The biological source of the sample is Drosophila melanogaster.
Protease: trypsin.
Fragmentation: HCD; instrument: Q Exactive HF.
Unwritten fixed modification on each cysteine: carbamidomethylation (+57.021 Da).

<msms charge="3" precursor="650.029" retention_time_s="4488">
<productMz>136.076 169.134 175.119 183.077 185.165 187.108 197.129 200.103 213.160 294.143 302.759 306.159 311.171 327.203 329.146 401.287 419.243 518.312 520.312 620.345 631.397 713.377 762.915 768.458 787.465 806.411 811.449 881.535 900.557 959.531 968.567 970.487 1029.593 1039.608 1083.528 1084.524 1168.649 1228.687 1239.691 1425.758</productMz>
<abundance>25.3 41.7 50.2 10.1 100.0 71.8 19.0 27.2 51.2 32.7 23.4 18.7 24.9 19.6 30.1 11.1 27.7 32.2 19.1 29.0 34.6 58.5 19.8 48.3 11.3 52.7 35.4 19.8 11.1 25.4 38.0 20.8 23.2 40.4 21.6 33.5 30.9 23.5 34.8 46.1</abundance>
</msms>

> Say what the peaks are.
y1 175.119
y2 306.159
y3 419.243
y4 518.312
y5 631.397
y6 768.458
y7 881.535
y8 968.567
y9 1039.608
y9(2+) 520.312
y10 1168.649
y11 1239.691
y11(2+) 620.345
y13 1425.758
y13(2+) 713.377
y14(2+) 762.915
y15(2+) 811.449
b2 213.160
b3 327.203
a2 185.165
int(PV-28) 169.134
int(PV) 197.129
int(VNP) 311.171

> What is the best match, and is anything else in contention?
LVNPVGEAEASLHLVIMR (confident, 99%)

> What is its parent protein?
Titin (sls, Q9I7U4), residues 17353 to 17370.